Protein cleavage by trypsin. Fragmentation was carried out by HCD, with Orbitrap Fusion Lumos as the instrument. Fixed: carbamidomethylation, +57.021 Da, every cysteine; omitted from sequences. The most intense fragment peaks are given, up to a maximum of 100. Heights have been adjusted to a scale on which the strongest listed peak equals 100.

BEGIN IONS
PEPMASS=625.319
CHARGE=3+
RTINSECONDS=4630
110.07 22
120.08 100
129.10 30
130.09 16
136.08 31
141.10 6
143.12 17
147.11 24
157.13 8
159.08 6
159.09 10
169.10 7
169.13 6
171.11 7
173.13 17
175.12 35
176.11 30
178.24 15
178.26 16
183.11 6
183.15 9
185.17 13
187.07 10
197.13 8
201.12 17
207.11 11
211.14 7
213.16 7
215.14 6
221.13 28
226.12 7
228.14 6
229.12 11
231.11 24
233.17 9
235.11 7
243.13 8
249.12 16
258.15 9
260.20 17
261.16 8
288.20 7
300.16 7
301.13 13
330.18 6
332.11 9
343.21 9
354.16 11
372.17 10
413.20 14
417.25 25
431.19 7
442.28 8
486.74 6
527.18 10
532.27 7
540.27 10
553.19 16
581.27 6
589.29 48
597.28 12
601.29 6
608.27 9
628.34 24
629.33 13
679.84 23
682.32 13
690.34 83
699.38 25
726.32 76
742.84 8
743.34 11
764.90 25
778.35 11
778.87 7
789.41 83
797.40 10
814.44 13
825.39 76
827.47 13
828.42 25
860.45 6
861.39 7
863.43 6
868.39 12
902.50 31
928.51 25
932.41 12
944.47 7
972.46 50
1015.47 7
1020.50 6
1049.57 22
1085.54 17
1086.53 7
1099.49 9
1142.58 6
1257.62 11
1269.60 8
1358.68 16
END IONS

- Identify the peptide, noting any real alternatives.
  HYAPAGEVFLVTGDLER, probability 0.99

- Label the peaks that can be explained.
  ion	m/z
y1	175.12
y3	417.25
y4	532.27
y5	589.29
y6	690.34
y7	789.41
y8	902.50
y9	1049.57
b2	301.13
b3	372.17
b6	597.28
b7	726.32
b8	825.39
b8^2	413.20
b9	972.46
b9^2	486.74
b10	1085.54
b3-H2O	354.16
a8	797.40
a9	944.47
int. AP-CO	141.10
int. TG	159.08
int. AP	169.10
int. VT-CO	173.13
int. VT-H2O	183.11
int. LV-CO	185.17
int. GE	187.07
int. VT	201.12
int. YA-CO	207.11
int. LV	213.16
int. LE-CO	215.14
int. PAG	226.12
int. EV	229.12
int. FL-CO	233.17
int. YA	235.11
int. LE	243.13
int. VTG	258.15
int. FL	261.16
int. PAGEVF	601.29
H immonium	110.07
F immonium	120.08
Y immonium	136.08

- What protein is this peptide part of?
  Threonylcarbamoyl-AMP synthase (Moth_2395, Q2RFW2), residues 236 to 252; the same sequence is also encoded elsewhere (other genes: 1).

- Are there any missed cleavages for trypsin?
  None were missed.

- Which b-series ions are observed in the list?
  b2, b3, b6, b7, b8, b9 and b10.